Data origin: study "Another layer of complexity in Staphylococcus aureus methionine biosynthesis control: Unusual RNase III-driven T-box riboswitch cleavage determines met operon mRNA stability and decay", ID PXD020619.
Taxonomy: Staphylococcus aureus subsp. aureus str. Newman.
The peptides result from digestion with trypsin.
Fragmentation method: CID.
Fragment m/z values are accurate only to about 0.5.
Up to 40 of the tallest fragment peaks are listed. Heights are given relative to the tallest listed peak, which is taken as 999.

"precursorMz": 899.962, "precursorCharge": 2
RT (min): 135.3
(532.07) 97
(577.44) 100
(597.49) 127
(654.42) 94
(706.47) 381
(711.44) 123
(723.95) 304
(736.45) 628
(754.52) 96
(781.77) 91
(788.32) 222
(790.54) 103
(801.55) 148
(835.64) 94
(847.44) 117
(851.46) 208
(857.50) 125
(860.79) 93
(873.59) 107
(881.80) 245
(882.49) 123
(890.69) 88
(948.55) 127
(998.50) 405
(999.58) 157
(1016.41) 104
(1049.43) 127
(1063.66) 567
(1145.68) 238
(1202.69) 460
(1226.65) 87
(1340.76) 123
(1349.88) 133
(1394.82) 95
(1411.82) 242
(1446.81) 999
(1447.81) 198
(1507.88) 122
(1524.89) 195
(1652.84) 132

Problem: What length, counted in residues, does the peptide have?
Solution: Number of residues: 15.

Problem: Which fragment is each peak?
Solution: b5 at 597.49, b6 at 654.42, b12 2+ at 706.47, y12 2+ at 723.95, y6 at 736.45, y13 2+ at 788.32, b7 at 801.55, y14-H2O 2+ at 835.64, y7 at 851.46, b8 at 948.55, y8 at 998.50, y8 13C at 999.58, b9 at 1063.66, y9 at 1145.68, y10 at 1202.69, b10 at 1226.65, b11 at 1340.76, y11 at 1349.88, b12-NH3 at 1394.82, b12 at 1411.82, y12 at 1446.81, y12 13C at 1447.81, b13-NH3 at 1507.88, b13 at 1524.89, b14 at 1652.84

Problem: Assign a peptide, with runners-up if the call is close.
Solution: {"(pyro)-QLKPFGFFDYNALQK": "99%"}

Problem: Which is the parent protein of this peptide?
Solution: Capsular polysaccharide synthesis enzyme CapG (capG, A0A0H3K5M7), residues 259 to 273.

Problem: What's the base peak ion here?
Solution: The ion y12 accounts for m/z 1446.81: the last 12 residues (PFGFFDYNALQK), charge 1+.